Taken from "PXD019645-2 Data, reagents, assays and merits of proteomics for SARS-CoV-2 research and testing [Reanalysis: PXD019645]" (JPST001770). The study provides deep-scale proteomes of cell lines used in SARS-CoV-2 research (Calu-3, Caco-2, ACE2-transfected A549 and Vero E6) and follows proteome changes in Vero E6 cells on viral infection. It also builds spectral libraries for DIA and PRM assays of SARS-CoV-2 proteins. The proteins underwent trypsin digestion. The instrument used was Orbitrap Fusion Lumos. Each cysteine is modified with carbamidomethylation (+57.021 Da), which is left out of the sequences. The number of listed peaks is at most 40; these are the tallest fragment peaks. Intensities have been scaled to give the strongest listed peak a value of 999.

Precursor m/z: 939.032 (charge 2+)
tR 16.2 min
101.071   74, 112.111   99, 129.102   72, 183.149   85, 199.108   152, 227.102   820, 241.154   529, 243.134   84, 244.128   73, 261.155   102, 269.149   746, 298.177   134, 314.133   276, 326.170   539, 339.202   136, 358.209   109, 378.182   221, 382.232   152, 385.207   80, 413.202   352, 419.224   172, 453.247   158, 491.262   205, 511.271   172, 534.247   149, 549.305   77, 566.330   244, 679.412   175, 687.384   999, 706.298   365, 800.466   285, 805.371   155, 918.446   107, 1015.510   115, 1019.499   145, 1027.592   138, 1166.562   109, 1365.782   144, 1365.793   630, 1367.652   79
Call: VSPEVPLQNILPVICAK
Estimated probability: 0.90
Mods: only the fixed ones
Molecular formula: C85H145N21O24S
Theoretical neutral mass: 1876.0492 Da
Share of listed intensity explained: 48%
Bond coverage: 7 of 16
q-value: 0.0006
Measured neutral mass: 1876.049 Da
Order not shown by the fragments: V1-E4, P6-Q8, N9-I10, P12-V13, C15-K17
Marked peaks: imm(Q) 101.07; y1-H2O 129.10; internal-SPE 314.13; internal-PEV 326.17; internal-PLQ 339.20; y3 378.18; a4 385.21; b4 413.20; internal-PLQN 453.25; y4 491.26; internal-PLQNI 566.33; internal-PLQNIL 679.41; y6 687.38; y7 800.47; y9 1027.59; y12 1365.79